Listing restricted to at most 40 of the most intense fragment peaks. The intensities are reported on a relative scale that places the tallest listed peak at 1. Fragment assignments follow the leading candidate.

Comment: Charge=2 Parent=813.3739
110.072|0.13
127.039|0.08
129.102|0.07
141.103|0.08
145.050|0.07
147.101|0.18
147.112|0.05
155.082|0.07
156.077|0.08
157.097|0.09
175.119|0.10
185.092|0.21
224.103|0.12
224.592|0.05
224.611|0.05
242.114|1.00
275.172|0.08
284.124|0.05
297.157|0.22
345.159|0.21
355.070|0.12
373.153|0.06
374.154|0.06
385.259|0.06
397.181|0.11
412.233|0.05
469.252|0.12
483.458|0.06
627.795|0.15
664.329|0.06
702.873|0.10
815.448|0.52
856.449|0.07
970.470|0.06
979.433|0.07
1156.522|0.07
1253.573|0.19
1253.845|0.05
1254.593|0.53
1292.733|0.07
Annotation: 147.112 y1 +K, 275.172 y2 +Q, 412.233 y3 +H, 469.252 y4 +G, 970.470 y8, 1156.522 y10 +AD, 1253.573 y11 +P, 185.092 b2 +SP, 242.114 b3 +G, 373.153 b4 +M, 129.102 y1-H2O, 224.103 b3-H2O, 157.097 a2, 345.159 a4, 284.124 internal PAD, 110.072 H immonium
Assignment: SPGMPADDSWLGHQK - 99%
Mods: none
Mass error: +1.8 ppm
Matched intensity: 46%
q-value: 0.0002
Source protein: Uncharacterized protein (CHLRE_14g612250v5, A0A2K3CXB9)
Observed mass: 1624.733 Da
Stretches of unproven order: S1-P2, A6-D7, D8-L11

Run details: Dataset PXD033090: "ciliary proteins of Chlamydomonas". The analysed material came from Chlamydomonas reinhardtii. The sample: strain: 21gr (CC-1690, mt+); genotype: wild type; material: cilia. The peptides result from digestion with trypsin. Instrument: Q Exactive HF (fragmentation by HCD).